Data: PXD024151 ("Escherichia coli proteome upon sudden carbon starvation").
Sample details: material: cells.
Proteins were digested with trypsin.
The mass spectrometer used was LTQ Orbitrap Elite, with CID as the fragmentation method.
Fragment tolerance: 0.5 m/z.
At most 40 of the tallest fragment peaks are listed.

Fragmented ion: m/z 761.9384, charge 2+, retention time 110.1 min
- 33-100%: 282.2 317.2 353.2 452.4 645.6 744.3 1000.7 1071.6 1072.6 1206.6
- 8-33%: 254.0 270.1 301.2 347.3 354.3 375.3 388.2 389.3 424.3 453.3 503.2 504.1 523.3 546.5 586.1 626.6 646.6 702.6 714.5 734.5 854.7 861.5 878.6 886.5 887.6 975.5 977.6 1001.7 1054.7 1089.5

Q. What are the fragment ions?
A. {"317.2": "y3 +GIK", "546.5": "y5 +ND", "645.6": "y6 +V", "886.5": "y8 +KI", "1000.7": "y9 +N", "1071.6": "y10 +A", "586.1": "y11++ +V", "282.2": "b3 +(-17.03)-QAV", "353.2": "b4 +A", "452.4": "b5 +V", "523.3": "b6 +A", "878.6": "b9 +NKI", "977.6": "b10 +V", "1206.6": "b12 +ND", "1054.7": "y10-NH3", "861.5": "b9-NH3", "254.0": "a3", "424.3": "a5", "354.3": "b4 M+1", "453.3": "b5 M+1", "646.6": "y6 M+1", "1001.7": "y9 M+1", "1072.6": "y10 M+1"}

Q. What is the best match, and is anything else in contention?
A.
1) (-17.03)-QAVAVANKIVNDGIK	high

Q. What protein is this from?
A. Leucine-specific-binding protein (livK, P04816), residues 80 to 94.

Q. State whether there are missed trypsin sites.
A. 1, after K8.

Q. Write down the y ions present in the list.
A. y3, y5, y6, y8, y9, y10 and y11.